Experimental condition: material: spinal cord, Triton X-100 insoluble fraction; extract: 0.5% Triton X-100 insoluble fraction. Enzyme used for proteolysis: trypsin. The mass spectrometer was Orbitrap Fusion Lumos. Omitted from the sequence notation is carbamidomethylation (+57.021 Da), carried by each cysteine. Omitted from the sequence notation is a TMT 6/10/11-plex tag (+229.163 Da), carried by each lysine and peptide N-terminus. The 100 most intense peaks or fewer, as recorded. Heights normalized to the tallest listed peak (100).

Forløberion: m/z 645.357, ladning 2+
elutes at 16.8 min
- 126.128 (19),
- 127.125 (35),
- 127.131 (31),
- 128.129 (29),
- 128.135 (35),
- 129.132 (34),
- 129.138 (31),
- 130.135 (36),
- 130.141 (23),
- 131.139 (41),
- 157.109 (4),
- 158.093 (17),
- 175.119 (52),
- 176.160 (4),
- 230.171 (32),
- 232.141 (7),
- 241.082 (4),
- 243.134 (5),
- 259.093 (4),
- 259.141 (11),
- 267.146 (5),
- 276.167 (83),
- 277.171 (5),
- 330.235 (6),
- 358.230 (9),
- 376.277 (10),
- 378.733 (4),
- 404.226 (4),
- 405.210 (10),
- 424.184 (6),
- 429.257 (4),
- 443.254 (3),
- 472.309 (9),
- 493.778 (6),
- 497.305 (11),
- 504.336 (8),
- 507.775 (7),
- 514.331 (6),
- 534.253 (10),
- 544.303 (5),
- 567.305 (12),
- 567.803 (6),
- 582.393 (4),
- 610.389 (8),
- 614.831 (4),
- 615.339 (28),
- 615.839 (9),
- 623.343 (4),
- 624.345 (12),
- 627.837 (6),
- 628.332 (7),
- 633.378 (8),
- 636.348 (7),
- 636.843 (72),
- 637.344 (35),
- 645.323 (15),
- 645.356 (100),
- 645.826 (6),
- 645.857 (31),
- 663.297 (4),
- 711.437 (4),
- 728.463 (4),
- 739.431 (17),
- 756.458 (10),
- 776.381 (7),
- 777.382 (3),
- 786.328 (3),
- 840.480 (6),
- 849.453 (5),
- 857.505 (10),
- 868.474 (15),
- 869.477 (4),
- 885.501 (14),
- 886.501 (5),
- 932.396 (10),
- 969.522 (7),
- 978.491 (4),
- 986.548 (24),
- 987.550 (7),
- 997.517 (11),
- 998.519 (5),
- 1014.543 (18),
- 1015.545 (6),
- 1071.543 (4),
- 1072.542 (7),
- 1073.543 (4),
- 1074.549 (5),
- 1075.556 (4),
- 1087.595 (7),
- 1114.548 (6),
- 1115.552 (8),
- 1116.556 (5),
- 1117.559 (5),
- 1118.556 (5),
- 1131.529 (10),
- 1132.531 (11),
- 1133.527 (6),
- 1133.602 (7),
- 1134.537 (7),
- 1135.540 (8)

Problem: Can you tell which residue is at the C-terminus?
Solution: Arginine, written R.

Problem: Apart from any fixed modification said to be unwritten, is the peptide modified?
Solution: Nope.

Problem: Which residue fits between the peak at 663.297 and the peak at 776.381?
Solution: Here the gap is 113.084, a match for leucine or isoleucine (L/I) with its residue mass of 113.084.

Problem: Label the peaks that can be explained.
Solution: y1 175.119 | y2 276.167 | y3 405.210 | y4 534.253 | y5 663.297 | y6 776.381 | b1 358.230 | b2 514.331 | b4 756.458 | b4²⁺ 378.733 | b5 885.501 | b5²⁺ 443.254 | b6 1014.543 | b6²⁺ 507.775 | y1-H2O 157.109 | y1-NH3 158.093 | y2-NH3 259.141 | b2-NH3 497.305 | b3-NH3 610.389 | b4-NH3 739.431 | b5-NH3 868.474 | b6-NH3 997.517 | a1 330.235 | a4 728.463 | a5 857.505 | a6 986.548 | precursor-H2O²⁺ 636.348 | precursor-NH3²⁺ 636.843 | precursor²⁺ 645.356 | internal EE-H2O 241.082 | internal LE 243.134 | internal EE 259.093 | tag ion 230.171 | reporter ion 126.128 | reporter ion 127.125 | reporter ion 127.131 | reporter ion 128.129 | reporter ion 128.135 | reporter ion 129.132 | reporter ion 129.138 | reporter ion 130.135 | reporter ion 130.141 | reporter ion 131.139 | y2 M+1 277.171 | precursor-NH3²⁺ M+1 637.344 | precursor²⁺ M+1 645.857 | y6 M+1 777.382 | b5-NH3 M+1 869.477 | b5 M+1 886.501 | a6 M+1 987.550 | b6-NH3 M+1 998.519 | b6 M+1 1015.545

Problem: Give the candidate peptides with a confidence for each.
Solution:
* QRLEEETR 0.99

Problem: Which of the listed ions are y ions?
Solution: y1, y2, y3, y4, y5 and y6.